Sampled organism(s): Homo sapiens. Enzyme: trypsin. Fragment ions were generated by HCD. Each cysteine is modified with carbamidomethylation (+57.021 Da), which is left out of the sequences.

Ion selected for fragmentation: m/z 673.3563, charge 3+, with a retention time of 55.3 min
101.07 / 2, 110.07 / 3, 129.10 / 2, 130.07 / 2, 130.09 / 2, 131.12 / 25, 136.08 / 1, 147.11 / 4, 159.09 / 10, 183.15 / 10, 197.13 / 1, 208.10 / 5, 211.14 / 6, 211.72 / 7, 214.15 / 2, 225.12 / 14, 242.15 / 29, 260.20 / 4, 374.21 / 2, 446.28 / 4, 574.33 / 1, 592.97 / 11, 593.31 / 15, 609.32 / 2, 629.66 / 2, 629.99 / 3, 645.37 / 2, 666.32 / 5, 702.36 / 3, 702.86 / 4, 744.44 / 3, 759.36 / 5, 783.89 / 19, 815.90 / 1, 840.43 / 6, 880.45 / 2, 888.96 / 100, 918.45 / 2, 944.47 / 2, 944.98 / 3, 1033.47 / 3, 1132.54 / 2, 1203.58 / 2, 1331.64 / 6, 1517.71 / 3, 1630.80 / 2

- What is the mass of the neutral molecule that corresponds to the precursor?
  Take the m/z, subtract 1.00728, multiply what remains by 3, and you get 2017.047 Da.

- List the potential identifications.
  LQPIYWSRDDVAQWLK [99%]

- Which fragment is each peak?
  immonium Q 101.07, y1-H2O 129.10, y1-NH3 130.09, immonium Y 136.08, y1 147.11, immonium W 159.09, PI-CO internal 183.15, PI internal 211.14, a2 214.15, b2-NH3 225.12, b2 242.15, y2 260.20, PIY internal 374.21, y3 446.28, y4 574.33, y14+++ 592.97, y14+++ isotope 593.31, y10++ 609.32, y5 645.37, y11++ 702.36, y11++ isotope 702.86, y6 744.44, y12++ 783.89, y13++ 840.43, y14-NH3++ 880.45, y14++ 888.96, y15-NH3++ 944.47, y15-NH3++ isotope 944.98